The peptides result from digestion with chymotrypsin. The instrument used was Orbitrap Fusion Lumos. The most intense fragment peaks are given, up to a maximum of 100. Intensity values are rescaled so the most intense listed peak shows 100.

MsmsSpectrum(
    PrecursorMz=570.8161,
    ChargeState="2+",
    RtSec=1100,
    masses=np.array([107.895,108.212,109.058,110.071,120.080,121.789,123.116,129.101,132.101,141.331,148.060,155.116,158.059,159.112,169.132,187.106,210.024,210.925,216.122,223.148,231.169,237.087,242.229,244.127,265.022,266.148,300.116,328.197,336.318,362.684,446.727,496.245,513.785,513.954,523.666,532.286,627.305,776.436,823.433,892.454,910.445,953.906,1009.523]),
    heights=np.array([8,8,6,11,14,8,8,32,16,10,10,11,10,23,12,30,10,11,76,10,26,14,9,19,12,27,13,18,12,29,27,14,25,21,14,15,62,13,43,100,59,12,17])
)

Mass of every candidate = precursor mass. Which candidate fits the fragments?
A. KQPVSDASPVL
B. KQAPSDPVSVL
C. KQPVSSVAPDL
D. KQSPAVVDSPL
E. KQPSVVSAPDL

The answer is KQAPSDPVSVL, option B. Per candidate, the matched b and y ions number 4 for A, 8 for B, 2 for C, 2 for D and 2 for E.

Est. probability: 99%
What each peak is:
y1 132.10
y2 231.17
b3 328.20
b6 627.31
b7^2+ 362.68
b8 823.43
b9 910.45
b10 1009.52
b9-18 892.45
b9-18^2+ 446.73
VS-28 internal 159.11
VS internal 187.11
PSD internal 300.12